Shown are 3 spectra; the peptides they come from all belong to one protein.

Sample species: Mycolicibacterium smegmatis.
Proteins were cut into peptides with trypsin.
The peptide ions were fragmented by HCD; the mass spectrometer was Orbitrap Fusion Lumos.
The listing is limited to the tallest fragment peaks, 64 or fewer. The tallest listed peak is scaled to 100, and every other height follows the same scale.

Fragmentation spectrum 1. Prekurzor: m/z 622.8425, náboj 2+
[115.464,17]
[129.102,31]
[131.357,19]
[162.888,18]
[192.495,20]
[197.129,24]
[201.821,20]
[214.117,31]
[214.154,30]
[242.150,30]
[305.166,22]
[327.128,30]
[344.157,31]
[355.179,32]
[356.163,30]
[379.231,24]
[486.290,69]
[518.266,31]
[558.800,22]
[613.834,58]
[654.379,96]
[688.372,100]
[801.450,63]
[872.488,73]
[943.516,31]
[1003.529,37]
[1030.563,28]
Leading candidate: QIMALGITNQR
Reliability: near certain, 99%
Other possibilities: -
Marked peaks:
y_4	518.266
y_6	688.372
y_7	801.450
y_8	872.488
y_9	1003.529
b_2	242.150
b_3-H2O	355.179
b_3-NH3	356.163
a_2	214.154
p-H2O^2+	613.834
int(TNQ)	344.157

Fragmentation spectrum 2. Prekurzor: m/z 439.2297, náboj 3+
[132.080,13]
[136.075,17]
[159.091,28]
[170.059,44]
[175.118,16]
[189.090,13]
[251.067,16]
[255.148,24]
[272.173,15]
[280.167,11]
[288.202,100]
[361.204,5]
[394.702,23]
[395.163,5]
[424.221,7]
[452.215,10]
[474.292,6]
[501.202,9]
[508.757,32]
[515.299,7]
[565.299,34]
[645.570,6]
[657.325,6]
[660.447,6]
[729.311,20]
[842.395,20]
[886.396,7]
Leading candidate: WLLDNDRDLR
Reliability: near certain, 99%
Other possibilities: -
Marked peaks:
y_1	175.118
y_2	288.202
y_4^2+	280.167
y_6^2+	394.702
y_7^2+	452.215
y_8^2+	508.757
y_9^2+	565.299
y_5-NH3	657.325
y_7-NH3	886.396
a_2	272.173
int(DNDR)	501.202
imm W	159.091

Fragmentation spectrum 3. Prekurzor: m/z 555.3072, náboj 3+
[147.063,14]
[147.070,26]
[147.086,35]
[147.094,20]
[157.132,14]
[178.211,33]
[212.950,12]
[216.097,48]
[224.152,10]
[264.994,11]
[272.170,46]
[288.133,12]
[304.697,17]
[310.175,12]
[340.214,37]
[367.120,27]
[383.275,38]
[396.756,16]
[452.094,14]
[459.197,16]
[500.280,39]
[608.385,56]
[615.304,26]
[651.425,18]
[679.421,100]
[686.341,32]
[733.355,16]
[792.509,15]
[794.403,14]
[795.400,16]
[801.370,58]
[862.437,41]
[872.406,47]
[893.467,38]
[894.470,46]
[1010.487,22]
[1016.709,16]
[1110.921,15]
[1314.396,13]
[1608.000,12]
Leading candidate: RIIPQALADADVEPR
Reliability: near certain, 99%
Other possibilities: -
Marked peaks:
y_2	272.170
y_4	500.280
y_5	615.304
y_6	686.341
y_7	801.370
y_8	872.406
b_3	383.275
b_5	608.385
b_5^2+	304.697
b_6	679.421
b_6^2+	340.214
b_7	792.509
b_7^2+	396.756
a_6	651.425

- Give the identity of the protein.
  Glycerol kinase (glpK, A0R726).

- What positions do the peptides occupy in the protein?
  RIIPQALADADVEPR (58-72), QIMALGITNQR (73-83), WLLDNDRDLR (143-152).

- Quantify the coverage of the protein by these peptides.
  Of 505 residues, they cover 36 (7%).